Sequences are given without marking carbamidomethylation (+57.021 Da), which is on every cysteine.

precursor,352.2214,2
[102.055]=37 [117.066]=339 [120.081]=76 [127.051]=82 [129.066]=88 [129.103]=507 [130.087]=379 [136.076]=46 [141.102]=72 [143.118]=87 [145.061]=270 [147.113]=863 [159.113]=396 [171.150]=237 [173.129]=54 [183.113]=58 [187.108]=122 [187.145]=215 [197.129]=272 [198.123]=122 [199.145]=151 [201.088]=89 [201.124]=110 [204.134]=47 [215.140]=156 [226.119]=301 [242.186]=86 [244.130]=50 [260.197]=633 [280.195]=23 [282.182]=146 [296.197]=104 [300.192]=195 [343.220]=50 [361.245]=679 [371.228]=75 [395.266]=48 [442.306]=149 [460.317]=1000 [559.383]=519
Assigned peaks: 147.11 [y1 +K], 260.20 [y2 +I], 361.25 [y3 +T], 460.32 [y4 +V], 559.38 [y5 +V], 280.20 [y5 2+], 145.06 [b2 +GS], 244.13 [b3 +V], 129.10 [y1-H2O], 130.09 [y1-NH3], 242.19 [y2-H2O], 442.31 [y4-H2O], 127.05 [b2-H2O], 226.12 [b3-H2O], 117.07 [a2], 343.22 [precursor-H2O 2+], 159.11 [int SV-CO], 171.15 [int VV-CO], 173.13 [int VT-CO], 183.11 [int VT-H2O], 187.11 [int SV], 187.15 [int TI-CO], 197.13 [int TI-H2O], 199.15 [int VV], 201.12 [int VT], 215.14 [int TI], 282.18 [int VVT-H2O], 300.19 [int VVT]
Best hit: GSVVTIK (0.99)
Modified residues: none
Formula: C31H58N8O10
Calculated monoisotopic mass: 702.4276 Da
Cleavages seen: 5 of 6
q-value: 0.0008
Protein: Large ribosomal subunit protein uL3 (rplC, Q18CG0)
Residues whose order the peaks leave open: G1-S2

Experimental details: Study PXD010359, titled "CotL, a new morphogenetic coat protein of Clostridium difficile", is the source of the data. Source species: Clostridioides difficile 630. Sample conditions: strain: 630; material: spores; extract: total spore proteins, urea 8 M. The digesting enzyme was trypsin. The instrument was Q Exactive HF, and the fragmentation method was HCD.